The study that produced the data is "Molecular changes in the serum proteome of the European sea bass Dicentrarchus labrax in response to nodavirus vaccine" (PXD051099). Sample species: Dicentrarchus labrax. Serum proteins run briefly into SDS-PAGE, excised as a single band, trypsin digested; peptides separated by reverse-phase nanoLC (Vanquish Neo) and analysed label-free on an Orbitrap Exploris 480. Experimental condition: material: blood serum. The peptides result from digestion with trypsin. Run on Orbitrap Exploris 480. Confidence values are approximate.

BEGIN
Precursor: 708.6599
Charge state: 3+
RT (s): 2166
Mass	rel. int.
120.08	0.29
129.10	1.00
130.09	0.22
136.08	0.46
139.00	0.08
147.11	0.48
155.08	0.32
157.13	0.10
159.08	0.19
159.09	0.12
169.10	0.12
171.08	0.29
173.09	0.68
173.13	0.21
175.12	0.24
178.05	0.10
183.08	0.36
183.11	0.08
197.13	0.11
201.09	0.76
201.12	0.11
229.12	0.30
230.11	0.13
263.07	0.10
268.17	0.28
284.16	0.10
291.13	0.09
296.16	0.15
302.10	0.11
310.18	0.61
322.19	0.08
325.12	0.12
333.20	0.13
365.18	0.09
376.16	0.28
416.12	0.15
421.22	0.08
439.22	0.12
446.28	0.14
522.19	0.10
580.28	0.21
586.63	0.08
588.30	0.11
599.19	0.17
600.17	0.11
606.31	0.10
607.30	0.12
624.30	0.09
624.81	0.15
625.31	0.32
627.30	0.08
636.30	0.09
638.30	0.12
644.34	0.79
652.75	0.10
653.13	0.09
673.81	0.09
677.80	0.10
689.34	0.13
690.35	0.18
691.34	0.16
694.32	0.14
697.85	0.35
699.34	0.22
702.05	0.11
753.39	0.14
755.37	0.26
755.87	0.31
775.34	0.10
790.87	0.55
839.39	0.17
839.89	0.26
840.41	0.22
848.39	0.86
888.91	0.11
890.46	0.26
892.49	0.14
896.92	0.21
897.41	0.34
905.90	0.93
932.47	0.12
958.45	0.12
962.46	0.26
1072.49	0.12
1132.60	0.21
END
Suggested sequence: EAIDN[Deamidated]ADFDNKHKWEYK
How sure: near certain, 99%
Modified residues: deamidation on N5; Elemental formula: C95H134N24O32; Precursor mass error: -0.8 ppm; Cleavages seen: 14 of 16; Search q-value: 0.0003; Protein's organism: Dicentrarchus labrax; Observed mass: 2122.958 Da
Ion assignments:
ion	m/z
immonium F	120.08
y1-H2O	129.10
y1-NH3	130.09
immonium Y	136.08
y1	147.11
immonium W	159.09
a2	173.09
b2-H2O	183.08
b2	201.09
internal ID-CO	201.12
internal ID	229.12
b3-H2O	296.16
internal DN[Deamidated]A	302.10
y2	310.18
y3-H2O	421.22
y3	439.22
y9^2	624.30
y4	625.31
y10-NH3^2	689.34
y10^2	697.85
y5	753.39
y11^2	755.37
y12^2	790.87
y13-H2O^2	839.39
y13-NH3^2	839.89
y13^2	848.39
y6	890.46
y14-H2O^2	896.92
y14-H2O^2 13C	897.41
y14^2	905.90
y15^2	962.46
y8	1132.60